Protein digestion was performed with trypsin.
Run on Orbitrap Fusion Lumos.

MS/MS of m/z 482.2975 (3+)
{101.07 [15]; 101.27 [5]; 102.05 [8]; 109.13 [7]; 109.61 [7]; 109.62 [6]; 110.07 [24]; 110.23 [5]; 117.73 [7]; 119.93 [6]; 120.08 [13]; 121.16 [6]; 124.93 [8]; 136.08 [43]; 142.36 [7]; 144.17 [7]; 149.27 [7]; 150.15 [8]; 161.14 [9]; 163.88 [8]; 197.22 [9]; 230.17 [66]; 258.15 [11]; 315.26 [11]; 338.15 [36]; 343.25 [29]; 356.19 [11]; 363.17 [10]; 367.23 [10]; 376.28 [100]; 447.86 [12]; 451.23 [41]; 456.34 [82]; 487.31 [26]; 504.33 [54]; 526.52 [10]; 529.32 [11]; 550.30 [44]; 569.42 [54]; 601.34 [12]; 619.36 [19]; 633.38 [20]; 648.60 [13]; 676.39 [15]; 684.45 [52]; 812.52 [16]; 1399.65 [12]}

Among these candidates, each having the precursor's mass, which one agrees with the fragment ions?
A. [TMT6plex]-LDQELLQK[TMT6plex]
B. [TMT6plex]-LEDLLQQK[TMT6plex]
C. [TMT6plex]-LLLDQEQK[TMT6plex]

Choose C, [TMT6plex]-LLLDQEQK[TMT6plex].

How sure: firm
Ions assigned:
376.28,y_1
456.34,b_2
230.17,whole tag
504.33,y_2
569.42,b_3
684.45,b_4
343.25,b_1
487.31,y_2-NH3
633.38,y_3
101.07,imm Q
315.26,a_1
102.05,imm E